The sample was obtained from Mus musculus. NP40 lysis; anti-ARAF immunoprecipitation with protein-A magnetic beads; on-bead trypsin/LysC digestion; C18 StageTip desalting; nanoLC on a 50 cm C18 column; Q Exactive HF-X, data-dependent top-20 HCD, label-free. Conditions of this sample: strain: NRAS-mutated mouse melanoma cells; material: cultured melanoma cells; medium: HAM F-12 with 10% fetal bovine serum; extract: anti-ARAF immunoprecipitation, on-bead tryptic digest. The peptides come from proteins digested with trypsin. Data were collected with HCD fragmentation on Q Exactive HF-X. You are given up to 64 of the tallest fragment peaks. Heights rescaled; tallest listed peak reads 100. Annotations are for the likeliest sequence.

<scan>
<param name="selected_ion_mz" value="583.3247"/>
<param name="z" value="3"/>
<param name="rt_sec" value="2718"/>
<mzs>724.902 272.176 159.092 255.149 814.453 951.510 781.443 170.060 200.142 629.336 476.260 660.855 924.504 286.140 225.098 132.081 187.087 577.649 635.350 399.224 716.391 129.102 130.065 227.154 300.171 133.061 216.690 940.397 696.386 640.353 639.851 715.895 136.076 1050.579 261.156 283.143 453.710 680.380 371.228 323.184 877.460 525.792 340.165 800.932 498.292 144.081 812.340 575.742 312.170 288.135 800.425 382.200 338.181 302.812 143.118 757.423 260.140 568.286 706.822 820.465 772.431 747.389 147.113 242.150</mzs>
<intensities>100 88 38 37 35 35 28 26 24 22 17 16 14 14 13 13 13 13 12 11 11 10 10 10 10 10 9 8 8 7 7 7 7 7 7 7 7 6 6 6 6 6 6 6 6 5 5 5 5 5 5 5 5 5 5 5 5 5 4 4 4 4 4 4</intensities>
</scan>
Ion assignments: 147.113 y1 +K | 261.156 y2 +N | 629.336 y5 +PRD | 757.423 y6 +K | 814.453 y7 +G | 951.510 y8 +H | 476.260 y8^2 | 1050.579 y9 +V | 525.792 y9^2 | 639.851 y11^2 +DL | 696.386 y12^2 +L | 724.902 y13^2 +G | 781.443 y14^2 +I | 300.171 b2 +WI | 129.102 y1-18 | 715.895 y13-18^2 | 716.391 y13-17^2 | 772.431 y14-18^2 | 680.380 b6-18 | 272.176 a2 | 577.649 precursor-17^3 | 286.140 internal-GLD | 323.184 internal-HGK | 399.224 internal-IGLD | 159.092 immonium W | 640.353 y11^2+i
Sequence: WIGLDLVHGKPRDNK
Posterior probability: 0.99
Other contenders: none
Error: -0.4 ppm
Explained intensity: 60%
Backbone bonds with an ion: 11 of 14
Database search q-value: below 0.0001
Protein: T-complex protein 1 subunit alpha (Tcp1, P11983)
Position in protein: 485-499
Organism: Mus musculus
Measured neutral mass: 1746.952 Da